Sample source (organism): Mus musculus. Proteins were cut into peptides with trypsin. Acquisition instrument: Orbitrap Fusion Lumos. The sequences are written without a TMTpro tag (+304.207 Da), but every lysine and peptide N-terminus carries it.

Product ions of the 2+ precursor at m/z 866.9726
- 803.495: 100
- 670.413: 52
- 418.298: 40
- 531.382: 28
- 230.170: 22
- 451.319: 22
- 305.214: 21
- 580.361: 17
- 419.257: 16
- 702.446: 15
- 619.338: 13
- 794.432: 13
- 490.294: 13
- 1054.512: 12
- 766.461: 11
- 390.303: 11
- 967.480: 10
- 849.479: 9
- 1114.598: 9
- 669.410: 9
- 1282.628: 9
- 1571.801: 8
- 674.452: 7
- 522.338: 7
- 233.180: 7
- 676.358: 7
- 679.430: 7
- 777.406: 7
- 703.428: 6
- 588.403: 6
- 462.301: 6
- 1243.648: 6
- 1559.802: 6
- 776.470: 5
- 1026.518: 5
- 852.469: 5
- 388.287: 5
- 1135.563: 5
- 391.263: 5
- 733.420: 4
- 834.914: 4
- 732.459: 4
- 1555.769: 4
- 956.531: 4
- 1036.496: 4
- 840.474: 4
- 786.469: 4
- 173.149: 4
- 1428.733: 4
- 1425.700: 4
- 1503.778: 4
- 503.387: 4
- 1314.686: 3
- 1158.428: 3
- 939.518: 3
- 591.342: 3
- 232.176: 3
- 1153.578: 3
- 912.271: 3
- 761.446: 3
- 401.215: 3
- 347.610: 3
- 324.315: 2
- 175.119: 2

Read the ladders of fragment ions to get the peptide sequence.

A neutral mass of 1731.931 Da follows from the precursor at m/z 866.9726 with charge 2+.

Series: y; read from: C-terminus; start: water plus a proton (19.018):
y1 451.319: +432.301 = K(+304.21)
y2 580.361: +129.042 = E
y3 679.430: +99.069 = V
y4 766.461: +87.031 = S
y5 956.531: +190.070 = W(+3.99)
y7 1114.598: +158.067 = a gap that could be A + S, or G + T
y8 1243.648: +129.050 = E
y9 1314.686: +71.038 = A
Gap from the last y ion to MH+: 418.25 = N with the terminal +304.21

b series | from N-terminus | start H+ (1.007):
b1 419.257: +418.250 = N with the terminal +304.21
b2 490.294: +71.037 = A
b3 619.338: +129.044 = E
b4 676.358: +57.020 = G
b5 777.406: +101.048 = T
b6 967.480: +190.074 = W(+3.99)
b7 1054.512: +87.032 = S
b8 1153.578: +99.066 = V
b9 1282.628: +129.050 = E
Difference between MH+ less water and the last b ion: 432.30 = K(+304.21)

Match: NAEGTW[+3.9949]SVEK, calculated mass 1731.929 Da.

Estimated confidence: strong
Peaks accounted for: 305.214 = intact tag; 391.263 = a1; 419.257 = b1; 451.319 = y1; 462.301 = a2; 490.294 = b2; 580.361 = y2; 591.342 = a3; 619.338 = b3; 676.358 = b4; 679.430 = y3; 766.461 = y4; 777.406 = b5; 939.518 = y5-NH3; 956.531 = y5; 967.480 = b6; 1026.518 = a7; 1036.496 = b7-H2O; 1054.512 = b7; 1114.598 = y7; 1135.563 = b8-H2O; 1153.578 = b8; 1243.648 = y8; 1282.628 = b9; 1314.686 = y9